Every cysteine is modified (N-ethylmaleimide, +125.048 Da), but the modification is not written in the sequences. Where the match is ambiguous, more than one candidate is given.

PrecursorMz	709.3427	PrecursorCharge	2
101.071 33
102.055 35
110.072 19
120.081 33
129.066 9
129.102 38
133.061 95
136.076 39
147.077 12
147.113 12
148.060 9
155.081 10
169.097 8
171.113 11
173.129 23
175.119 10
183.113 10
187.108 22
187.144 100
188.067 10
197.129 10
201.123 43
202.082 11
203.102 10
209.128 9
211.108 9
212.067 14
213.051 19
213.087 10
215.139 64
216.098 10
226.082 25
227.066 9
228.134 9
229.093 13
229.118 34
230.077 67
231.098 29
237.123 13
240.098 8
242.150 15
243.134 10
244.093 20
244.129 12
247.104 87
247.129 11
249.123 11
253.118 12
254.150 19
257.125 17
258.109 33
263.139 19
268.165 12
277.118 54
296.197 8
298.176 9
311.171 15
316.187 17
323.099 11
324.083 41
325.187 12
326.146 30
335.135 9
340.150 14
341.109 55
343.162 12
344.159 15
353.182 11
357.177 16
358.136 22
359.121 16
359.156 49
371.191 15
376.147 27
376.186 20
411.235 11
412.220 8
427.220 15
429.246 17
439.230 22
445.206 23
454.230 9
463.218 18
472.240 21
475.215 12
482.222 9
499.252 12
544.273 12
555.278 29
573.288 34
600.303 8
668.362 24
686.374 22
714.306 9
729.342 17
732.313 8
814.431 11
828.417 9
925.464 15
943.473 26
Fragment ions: Imm-Q = 101.071, Imm-E = 102.055, y1 = 133.061, a2 = 187.144, b2-H2O = 197.129, b2 = 215.139, y2-H2O = 229.093, y2-NH3 = 230.077, y2 = 247.104, b3-H2O = 298.176, b3 = 316.187, internal VEN = 343.162, internal EQI-H2O = 353.182, internal QEV = 357.177, y3-H2O = 358.136, y3-NH3 = 359.121, internal TEQ = 359.156, internal EQI = 371.191, y3 = 376.147, b4-H2O = 427.220, internal ITEQ = 472.240, y4 = 475.215, internal EQIQ = 499.252, b5-H2O = 555.278, b5 = 573.288, b6-H2O = 668.362, b6 = 686.374, y6-H2O = 714.306, y6 = 732.313, b7 = 814.431, b8-H2O = 925.464, b8 = 943.473
Ranked matches:
1) TITEQIQEVENN, 0.99
Mods: none
Precursor mass error: -1.7 ppm
Cleavages seen: 9 of 11
Measured neutral mass: 1416.671 Da
Termini: one end was not made by the enzyme

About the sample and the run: The sample was sourced from Caenorhabditis elegans. The sample: material: whole worms; genotype: wild type; time: day 5 of adulthood; extract: diGly (K-ε-GG) peptide enrichment; treatment: vector RNAi (control). Protein cleavage by trypsin. The spectra come from Q Exactive HF, and fragmentation was by HCD.